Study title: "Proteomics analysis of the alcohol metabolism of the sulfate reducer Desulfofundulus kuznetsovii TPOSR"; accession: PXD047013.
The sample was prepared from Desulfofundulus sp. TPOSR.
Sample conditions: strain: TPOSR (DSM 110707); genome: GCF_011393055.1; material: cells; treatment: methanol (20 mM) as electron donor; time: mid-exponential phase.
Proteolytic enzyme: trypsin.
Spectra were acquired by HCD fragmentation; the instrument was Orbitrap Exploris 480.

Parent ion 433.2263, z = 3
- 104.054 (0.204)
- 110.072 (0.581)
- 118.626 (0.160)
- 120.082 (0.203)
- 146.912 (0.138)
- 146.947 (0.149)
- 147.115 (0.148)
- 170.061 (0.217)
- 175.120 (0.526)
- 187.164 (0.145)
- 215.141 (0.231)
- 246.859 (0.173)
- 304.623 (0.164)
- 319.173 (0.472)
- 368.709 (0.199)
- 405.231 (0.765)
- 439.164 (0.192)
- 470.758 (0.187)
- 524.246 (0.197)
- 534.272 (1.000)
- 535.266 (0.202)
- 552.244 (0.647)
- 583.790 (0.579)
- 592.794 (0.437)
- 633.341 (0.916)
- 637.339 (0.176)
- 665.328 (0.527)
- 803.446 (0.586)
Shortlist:
* LEDHGIVEMVR	almost certain
Molecular formula: C55H92N16O18S
Theoretical neutral mass: 1296.6496 Da
Error: +5.7 ppm
Intensity explained: 73%
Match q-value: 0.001
Precursor neutral mass: 1296.657 Da
Explained peaks: 104.054 [immonium M], 110.072 [immonium H], 175.120 [y1], 215.141 [a2], 405.231 [y3], 470.758 [y8++], 524.246 [a5], 534.272 [y4], 552.244 [b5], 583.790 [y10-H2O++], 592.794 [y10++], 633.341 [y5], 665.328 [b6], 803.446 [y7]